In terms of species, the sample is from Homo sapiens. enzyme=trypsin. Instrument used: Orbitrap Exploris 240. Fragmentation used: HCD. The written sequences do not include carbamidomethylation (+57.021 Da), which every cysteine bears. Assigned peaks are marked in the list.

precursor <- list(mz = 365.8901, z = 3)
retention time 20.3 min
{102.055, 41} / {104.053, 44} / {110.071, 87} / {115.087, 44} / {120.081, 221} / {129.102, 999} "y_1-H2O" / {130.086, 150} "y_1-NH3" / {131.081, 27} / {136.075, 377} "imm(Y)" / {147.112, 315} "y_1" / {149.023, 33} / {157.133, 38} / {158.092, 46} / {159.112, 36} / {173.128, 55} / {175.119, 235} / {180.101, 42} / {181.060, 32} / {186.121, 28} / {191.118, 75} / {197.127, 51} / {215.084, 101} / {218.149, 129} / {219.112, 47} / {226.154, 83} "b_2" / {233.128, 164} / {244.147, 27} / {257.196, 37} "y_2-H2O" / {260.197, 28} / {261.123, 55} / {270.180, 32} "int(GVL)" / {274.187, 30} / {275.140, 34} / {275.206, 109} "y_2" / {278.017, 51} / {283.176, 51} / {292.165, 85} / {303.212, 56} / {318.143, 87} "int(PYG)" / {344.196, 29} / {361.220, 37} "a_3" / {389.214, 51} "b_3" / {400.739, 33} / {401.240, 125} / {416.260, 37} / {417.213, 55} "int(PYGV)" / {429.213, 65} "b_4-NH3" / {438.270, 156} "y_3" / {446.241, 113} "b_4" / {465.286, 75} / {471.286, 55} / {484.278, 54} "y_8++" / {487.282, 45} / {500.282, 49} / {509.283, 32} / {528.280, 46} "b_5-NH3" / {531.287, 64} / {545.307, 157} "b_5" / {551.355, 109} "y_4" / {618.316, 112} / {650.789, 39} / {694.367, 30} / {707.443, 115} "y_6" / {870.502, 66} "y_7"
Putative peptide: KPYGVLYKK, 99%
Modified residues: none; Monoisotopic mass: 1094.6488 Da; Error: -0.3 ppm; Share of listed intensity explained: 54%; Bond coverage: 8 of 8; Source protein: Ribosome production factor 2 homolog (RPF2, Q9H7B2); Residues: 57-65; Taxon: Homo sapiens; Neutral mass: 1094.648 Da